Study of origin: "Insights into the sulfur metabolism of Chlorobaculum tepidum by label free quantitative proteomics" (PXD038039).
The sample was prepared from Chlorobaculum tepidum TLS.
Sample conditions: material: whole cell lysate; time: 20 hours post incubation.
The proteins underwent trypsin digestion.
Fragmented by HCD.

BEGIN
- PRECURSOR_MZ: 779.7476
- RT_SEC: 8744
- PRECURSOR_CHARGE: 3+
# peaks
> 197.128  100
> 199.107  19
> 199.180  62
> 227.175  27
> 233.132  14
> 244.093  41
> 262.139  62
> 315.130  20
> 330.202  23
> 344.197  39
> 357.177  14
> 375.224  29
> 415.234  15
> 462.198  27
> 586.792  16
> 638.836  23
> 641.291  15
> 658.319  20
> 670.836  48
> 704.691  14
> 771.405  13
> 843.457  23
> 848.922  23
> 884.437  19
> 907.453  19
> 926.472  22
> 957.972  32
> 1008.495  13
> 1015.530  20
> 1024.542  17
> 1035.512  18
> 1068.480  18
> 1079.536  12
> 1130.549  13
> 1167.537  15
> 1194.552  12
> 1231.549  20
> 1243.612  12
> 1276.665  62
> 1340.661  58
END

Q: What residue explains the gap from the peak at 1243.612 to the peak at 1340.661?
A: A residue mass of 97.053, that of proline (P), matches the observed gap of 97.049.

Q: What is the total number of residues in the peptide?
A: Residues: 21.

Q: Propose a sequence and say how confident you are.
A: LLPVFANELPAHQGM[Oxidation]QSLIDK
Certainty: 99%

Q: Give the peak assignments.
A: 262.139 -> y2, 375.224 -> y3, 907.453 -> y8, 1035.512 -> y9, 586.792 -> y10++, 1243.612 -> y11, 1340.661 -> y12, 670.836 -> y12++, 848.922 -> y15++, 884.437 -> y16++, 957.972 -> y17++, 227.175 -> b2, 843.457 -> y8-CH4SO, 1276.665 -> y12-CH4SO, 638.836 -> y12-CH4SO++, 199.180 -> a2, 315.130 -> ANE internal, 344.197 -> PVF internal, 357.177 -> NEL internal, 415.234 -> PVFA internal, 462.198 -> FANE internal, 658.319 -> PVFANE internal

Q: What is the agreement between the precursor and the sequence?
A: We calculate m/z 779.7472, so the error is +0.5 ppm.

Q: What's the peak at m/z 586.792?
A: That's y10++ at m/z 586.792, in other words the last 10 residues (HQGMQSLIDK), charge 2+.